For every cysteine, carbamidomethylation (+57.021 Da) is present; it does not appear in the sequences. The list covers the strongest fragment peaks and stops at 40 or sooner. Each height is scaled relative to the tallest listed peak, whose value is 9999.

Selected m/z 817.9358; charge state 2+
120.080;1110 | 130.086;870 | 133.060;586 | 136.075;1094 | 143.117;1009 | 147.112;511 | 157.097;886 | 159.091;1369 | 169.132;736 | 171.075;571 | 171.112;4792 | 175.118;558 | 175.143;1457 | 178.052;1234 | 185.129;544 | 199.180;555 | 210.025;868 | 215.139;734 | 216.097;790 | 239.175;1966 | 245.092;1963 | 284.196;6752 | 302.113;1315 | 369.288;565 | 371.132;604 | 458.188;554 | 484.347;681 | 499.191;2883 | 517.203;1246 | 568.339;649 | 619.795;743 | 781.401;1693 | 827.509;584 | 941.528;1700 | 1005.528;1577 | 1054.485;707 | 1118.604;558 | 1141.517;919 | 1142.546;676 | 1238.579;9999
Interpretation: VALLPSSADVSCLFR
How sure: near certain
Modified residues: only the fixed ones | Formula: C72H119N19O22S | Explained intensity: 50% | Bonds covered: 7 of 14 | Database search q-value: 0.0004 | Source protein: Protein WWC2 (Wwc2, Q6NXJ0) | Precursor neutral mass: 1633.857 Da
Peak annotations: immonium F (120.08); a2 (143.12); b2 (171.11); y1 (175.12); int(AL) (185.13); b3 (284.20); int(PSSAD) (458.19); y11++ (619.80); y6 (781.40); y9 (1054.49); y10 (1141.52); y11 (1238.58)

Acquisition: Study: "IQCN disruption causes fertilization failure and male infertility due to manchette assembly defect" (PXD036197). The sample material stems from Mus musculus. The enzyme used for digestion was trypsin. MS/MS acquired on Q Exactive HF. Fragment peaks have been charge-reduced to 1+ wherever their charge could be determined.